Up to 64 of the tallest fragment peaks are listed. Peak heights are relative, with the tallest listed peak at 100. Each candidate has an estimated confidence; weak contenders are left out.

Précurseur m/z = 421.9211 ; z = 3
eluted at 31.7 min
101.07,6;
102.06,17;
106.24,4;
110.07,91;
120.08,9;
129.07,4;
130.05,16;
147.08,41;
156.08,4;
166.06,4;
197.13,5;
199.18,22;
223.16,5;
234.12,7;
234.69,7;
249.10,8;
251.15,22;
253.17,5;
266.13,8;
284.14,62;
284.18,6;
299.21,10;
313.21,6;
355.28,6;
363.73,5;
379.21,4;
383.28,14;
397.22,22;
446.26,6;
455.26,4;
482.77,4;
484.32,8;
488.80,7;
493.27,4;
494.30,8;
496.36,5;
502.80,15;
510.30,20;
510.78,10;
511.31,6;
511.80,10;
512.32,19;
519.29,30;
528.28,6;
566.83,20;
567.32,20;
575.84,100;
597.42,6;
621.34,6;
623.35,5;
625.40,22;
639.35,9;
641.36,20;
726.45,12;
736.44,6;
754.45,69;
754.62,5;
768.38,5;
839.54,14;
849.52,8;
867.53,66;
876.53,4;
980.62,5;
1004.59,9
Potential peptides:
#1 LLRLEEILHQ: confident, 99%
Chemical formula: C57H98N16O16 | Error: +5.4 ppm | Explained intensity: 81% | Protein match: ATP-dependent Clp protease ATP-binding subunit ClpC (SAMN02745219_02750, A0A1M6JZ95) | Protein positions: 504-513 | Measured neutral mass: 1262.741 Da
Peaks accounted for: 147.08 y1 | 284.14 y2 | 397.22 y3 | 510.30 y4 | 639.35 y5 | 768.38 y6 | 519.29 y8(2+) | 575.84 y9(2+) | 383.28 b3 | 496.36 b4 | 625.40 b5 | 313.21 b5(2+) | 754.45 b6 | 867.53 b7 | 980.62 b8 | 129.07 y1-18 | 130.05 y1-17 | 266.13 y2-18 | 379.21 y3-18 | 493.27 y4-17 | 621.34 y5-18 | 510.78 y8-17(2+) | 566.83 y9-18(2+) | 567.32 y9-17(2+) | 736.44 b6-18 | 849.52 b7-18 | 199.18 a2 | 355.28 a3 | 726.45 a6 | 839.54 a7 | 223.16 int LH-28 | 251.15 int LH | 512.32 int LRLE | 528.28 int RLEE | 101.07 imm. Q | 102.06 imm. E | 110.07 imm. H

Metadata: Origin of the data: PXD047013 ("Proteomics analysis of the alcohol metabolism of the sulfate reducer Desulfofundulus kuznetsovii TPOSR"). The sample analysed here came from Desulfofundulus sp. TPOSR. The sample: strain: TPOSR (DSM 110707); genome: GCF_011393055.1; material: cells; time: mid-exponential phase. Proteins were digested with trypsin. Precursors were fragmented using HCD; instrument: Orbitrap Exploris 480.